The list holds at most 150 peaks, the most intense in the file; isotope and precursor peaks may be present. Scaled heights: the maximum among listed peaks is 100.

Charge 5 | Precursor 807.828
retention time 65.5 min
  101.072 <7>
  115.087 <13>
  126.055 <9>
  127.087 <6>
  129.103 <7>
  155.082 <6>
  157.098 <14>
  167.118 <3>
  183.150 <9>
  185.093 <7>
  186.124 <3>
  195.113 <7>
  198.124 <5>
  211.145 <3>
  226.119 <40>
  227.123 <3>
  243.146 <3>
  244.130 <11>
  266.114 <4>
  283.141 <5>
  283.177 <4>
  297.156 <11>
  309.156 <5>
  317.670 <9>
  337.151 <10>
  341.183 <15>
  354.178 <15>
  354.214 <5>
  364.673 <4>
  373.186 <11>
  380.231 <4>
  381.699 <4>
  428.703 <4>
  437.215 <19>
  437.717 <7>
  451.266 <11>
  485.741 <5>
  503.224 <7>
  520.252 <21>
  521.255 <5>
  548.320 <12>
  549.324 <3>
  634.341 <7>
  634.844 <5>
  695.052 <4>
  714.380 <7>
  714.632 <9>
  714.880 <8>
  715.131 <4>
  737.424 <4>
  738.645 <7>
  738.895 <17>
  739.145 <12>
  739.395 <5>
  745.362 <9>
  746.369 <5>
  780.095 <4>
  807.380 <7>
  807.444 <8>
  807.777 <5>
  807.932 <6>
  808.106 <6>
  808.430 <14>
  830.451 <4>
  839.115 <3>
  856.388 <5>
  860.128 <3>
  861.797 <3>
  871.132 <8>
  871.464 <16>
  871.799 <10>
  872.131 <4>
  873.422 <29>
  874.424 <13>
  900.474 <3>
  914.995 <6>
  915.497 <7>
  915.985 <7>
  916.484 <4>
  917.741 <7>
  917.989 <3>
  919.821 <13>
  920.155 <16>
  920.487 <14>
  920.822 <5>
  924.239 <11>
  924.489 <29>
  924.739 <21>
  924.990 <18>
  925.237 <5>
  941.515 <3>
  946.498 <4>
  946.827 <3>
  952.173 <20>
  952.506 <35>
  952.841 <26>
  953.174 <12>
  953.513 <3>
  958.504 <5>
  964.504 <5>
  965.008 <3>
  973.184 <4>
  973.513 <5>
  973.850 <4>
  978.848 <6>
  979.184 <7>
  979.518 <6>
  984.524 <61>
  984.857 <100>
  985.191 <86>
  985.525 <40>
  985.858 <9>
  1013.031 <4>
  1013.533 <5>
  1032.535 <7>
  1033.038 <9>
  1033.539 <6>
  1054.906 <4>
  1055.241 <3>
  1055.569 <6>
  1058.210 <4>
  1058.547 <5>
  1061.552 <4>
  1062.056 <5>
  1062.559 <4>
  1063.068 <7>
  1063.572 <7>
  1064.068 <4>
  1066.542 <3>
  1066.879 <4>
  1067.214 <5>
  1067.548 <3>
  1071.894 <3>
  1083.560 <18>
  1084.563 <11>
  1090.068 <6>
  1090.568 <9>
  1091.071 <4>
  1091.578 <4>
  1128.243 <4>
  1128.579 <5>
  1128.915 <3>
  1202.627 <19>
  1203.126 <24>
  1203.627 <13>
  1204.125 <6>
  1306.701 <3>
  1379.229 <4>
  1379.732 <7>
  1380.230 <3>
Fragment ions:
* 101.072 = immonium Q
* 167.118 = a2
* 195.113 = b2
* 226.119 = y2-H2O
* 227.123 = y2-H2O isotope
* 244.130 = y2
* 283.141 = internal PQG
* 283.177 = internal GKP
* 309.156 = internal PPGG
* 341.183 = y3
* 354.178 = internal PQQ
* 354.214 = internal KPQ
* 437.215 = internal PPQGG
* 451.266 = internal PPAGK
* 503.224 = b6-NH3
* 520.252 = b6
* 521.255 = b6 isotope
* 548.320 = internal PPPAGK
* 549.324 = internal PPPAGK isotope
* 745.362 = b8
* 746.369 = b8 isotope
* 856.388 = b9-NH3
* 873.422 = b9
* 874.424 = b9 isotope
* 915.985 = y17^2+
* 916.484 = y17^2+ isotope
* 919.821 = y27^3+
* 920.155 = y27^3+ isotope
* 920.487 = y27^3+ 2nd isotope
* 920.822 = y27^3+ 3rd isotope
* 952.173 = y28^3+
* 952.506 = y28^3+ isotope
* 952.841 = y28^3+ 2nd isotope
* 953.174 = y28^3+ 3rd isotope
* 964.504 = y18^2+
* 965.008 = y18^2+ isotope
* 984.524 = y29^3+
* 984.857 = y29^3+ isotope
* 985.191 = y29^3+ 2nd isotope
* 985.525 = y29^3+ 3rd isotope
* 1013.031 = y19^2+
* 1013.533 = y19^2+ isotope
* 1055.569 = a11
* 1061.552 = y20^2+
* 1062.056 = y20^2+ isotope
* 1062.559 = y20^2+ 2nd isotope
* 1063.068 = y20^2+ 3rd isotope
* 1066.542 = b11-NH3
* 1067.548 = b11-NH3 isotope
* 1083.560 = b11
* 1084.563 = b11 isotope
* 1090.068 = y21^2+
* 1090.568 = y21^2+ isotope
* 1091.071 = y21^2+ 2nd isotope
* 1091.578 = y21^2+ 3rd isotope
* 1202.627 = y23^2+
* 1203.126 = y23^2+ isotope
* 1203.627 = y23^2+ 2nd isotope
* 1204.125 = y23^2+ 3rd isotope
Top candidate: PPPGGNPQQPLPPPAGKPQGPPPPPQGGRPHRPPQGQPPQ selected as M+1 90%
Modifications: none; Molecular formula: C181H277N57O49; Calculated mass: 4033.0936 Da; Bond coverage: 15 of 39; Protein: Basic salivary proline-rich protein 3 (PRB3, Q04118); Position in protein: 312-351; Taxon: Homo sapiens; Measured neutral mass: 4034.104 Da (M+1 peak)

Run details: Sample from Homo sapiens. Fragmentation: HCD.